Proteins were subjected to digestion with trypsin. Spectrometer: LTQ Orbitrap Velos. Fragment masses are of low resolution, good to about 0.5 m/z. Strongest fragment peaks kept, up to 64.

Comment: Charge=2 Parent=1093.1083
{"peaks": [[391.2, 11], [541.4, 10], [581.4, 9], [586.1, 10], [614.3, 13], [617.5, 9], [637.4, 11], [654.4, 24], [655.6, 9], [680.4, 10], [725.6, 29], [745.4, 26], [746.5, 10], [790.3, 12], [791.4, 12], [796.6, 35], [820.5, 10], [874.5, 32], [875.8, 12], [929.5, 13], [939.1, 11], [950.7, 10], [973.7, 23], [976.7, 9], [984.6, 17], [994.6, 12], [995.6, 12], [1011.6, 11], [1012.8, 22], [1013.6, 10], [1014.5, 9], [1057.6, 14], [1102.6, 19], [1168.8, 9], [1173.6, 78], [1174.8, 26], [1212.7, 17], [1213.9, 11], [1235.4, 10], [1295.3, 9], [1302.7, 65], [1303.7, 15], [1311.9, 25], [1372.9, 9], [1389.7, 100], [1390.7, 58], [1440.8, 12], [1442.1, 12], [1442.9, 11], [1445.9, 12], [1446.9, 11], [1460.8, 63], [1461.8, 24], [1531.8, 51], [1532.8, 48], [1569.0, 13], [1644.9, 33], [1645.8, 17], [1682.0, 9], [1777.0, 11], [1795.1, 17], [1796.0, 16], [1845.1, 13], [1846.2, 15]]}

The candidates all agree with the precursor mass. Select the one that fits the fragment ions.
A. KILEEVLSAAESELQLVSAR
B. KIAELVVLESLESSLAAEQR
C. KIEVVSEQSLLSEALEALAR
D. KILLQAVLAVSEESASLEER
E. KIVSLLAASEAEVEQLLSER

E, peptide KIVSLLAASEAEVEQLLSER. Matched b and y ions by option: 2 for A, 4 for B, 2 for C, 4 for D and 24 for E.

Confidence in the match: 99%
What each peak is:
ion	m/z
y3	391.2
b5	541.4
y5	617.5
b6-NH3	637.4
b6	654.4
b7	725.6
y6	745.4
y6 13C	746.5
b8	796.6
y7	874.5
y8	973.7
a10	984.6
b10-H2O	994.6
b10-NH3	995.6
y9	1102.6
y10	1173.6
b12	1212.7
b12 13C	1213.9
y11	1302.7
y11 13C	1303.7
b13	1311.9
y12	1389.7
y12 13C	1390.7
b14	1440.8
y13	1460.8
y13 13C	1461.8
y14	1531.8
y14 13C	1532.8
b15	1569.0
y15	1644.9
y15 13C	1645.8
b16	1682.0
b17-H2O	1777.0
b17	1795.1
b17 13C	1796.0
y17	1845.1
y17 13C	1846.2